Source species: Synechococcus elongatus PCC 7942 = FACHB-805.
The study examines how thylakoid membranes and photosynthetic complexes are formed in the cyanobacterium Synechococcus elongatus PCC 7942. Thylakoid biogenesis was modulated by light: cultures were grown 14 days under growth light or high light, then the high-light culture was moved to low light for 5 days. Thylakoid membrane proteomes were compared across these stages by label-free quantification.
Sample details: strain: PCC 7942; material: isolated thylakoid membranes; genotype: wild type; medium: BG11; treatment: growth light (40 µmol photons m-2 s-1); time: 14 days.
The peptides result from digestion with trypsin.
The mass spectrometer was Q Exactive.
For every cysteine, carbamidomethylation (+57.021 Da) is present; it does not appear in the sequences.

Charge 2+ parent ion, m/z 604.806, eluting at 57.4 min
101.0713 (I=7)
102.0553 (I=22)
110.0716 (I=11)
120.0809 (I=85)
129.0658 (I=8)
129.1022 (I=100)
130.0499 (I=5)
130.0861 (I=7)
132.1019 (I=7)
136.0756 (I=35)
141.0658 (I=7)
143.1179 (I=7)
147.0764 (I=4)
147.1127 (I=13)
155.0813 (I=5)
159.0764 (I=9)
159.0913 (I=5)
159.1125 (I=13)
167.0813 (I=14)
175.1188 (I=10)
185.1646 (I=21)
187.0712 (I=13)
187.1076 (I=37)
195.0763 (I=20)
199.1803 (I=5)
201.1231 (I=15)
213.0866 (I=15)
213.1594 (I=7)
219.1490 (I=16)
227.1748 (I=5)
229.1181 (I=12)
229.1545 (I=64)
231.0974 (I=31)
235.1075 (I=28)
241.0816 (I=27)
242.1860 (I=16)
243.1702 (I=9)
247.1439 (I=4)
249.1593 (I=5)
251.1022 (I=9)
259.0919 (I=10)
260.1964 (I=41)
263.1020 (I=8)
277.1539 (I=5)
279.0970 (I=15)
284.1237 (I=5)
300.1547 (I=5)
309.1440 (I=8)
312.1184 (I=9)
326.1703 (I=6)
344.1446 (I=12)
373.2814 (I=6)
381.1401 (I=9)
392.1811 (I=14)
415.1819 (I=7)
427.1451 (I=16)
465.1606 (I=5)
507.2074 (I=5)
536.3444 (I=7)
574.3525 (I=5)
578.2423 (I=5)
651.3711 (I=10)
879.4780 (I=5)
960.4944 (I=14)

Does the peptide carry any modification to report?
Nope.

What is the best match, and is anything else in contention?
EEADIDYLKL
Confidence: very strong, 99%

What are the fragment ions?
102.0553 a1, 132.1019 y1, 136.0756 immonium Y, 231.0974 a2, 241.0816 b2-18, 242.1860 y2-18, 243.1702 y2-17, 259.0919 b2, 260.1964 y2, 300.1547 ADI internal, 312.1184 b3-18, 344.1446 DID internal, 373.2814 y3, 392.1811 IDY internal, 415.1819 ADID internal, 427.1451 b4-18, 507.2074 DIDY internal, 536.3444 y4, 651.3711 y5, 879.4780 y7

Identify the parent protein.
Type IV pilus assembly protein PilM (Synpcc7942_2453, Q31KD6), residues 124 to 133.